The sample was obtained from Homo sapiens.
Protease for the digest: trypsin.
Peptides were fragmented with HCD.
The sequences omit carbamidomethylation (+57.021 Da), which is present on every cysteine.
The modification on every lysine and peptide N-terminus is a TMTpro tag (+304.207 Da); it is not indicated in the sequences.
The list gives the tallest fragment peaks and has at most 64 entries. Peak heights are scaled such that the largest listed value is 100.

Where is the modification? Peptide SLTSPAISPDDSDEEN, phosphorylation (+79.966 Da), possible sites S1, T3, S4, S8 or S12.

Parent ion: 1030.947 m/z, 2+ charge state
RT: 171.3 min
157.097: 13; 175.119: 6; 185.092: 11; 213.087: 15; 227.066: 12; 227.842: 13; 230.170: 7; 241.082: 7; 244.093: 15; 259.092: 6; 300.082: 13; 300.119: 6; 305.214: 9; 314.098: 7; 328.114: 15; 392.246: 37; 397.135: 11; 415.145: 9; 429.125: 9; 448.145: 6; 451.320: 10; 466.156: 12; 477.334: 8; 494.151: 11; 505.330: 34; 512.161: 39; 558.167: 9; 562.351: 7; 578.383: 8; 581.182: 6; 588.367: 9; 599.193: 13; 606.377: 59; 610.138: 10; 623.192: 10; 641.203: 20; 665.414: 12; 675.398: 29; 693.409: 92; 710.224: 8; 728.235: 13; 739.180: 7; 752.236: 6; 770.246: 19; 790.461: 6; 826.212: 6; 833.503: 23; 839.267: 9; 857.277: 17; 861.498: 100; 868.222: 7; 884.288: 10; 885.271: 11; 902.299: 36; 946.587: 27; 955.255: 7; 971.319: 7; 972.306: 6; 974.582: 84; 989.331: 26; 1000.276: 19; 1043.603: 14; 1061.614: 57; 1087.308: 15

A modification at S12 accounts for y8 at 1000.276 and b8 at 1061.614, whereas one at S8 does not. There is a fit between b4 at 693.409, b6 at 861.498 and b7 at 974.582 and S12, and none between b4 at 693.409, b6 at 861.498 and b7 at 974.582 and S4. Placement on S12 fits b4 at 693.409, b6 at 861.498 and b7 at 974.582; placement on T3 does not. The site of modification is S12; the peptide is SLTSPAISPDDS(+79.97)DEEN.

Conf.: 0.99
Marked peaks: [(157.097, "int(SP-CO)"), (185.092, "int(SP)"), (213.087, "int(PD)"), (241.082, "int(EE-H2O)"), (244.093, "y2-H2O"), (259.092, "int(EE)"), (300.119, "int(SPD)"), (305.214, "whole tag"), (328.114, "int(PDD)"), (392.246, "b1"), (415.145, "int(SPDD)"), (477.334, "a2"), (505.330, "b2"), (578.383, "a3"), (588.367, "b3-H2O"), (606.377, "b3"), (610.138, "int(PDDS(+79.97)D)"), (665.414, "a4"), (675.398, "b4-H2O"), (693.409, "b4"), (739.180, "int(PDDS(+79.97)DE)"), (790.461, "b5"), (833.503, "a6"), (861.498, "b6"), (902.299, "y8-H3PO4"), (946.587, "a7"), (974.582, "b7"), (989.331, "y9-H3PO4"), (1000.276, "y8"), (1043.603, "b8-H2O"), (1061.614, "b8"), (1087.308, "y9")]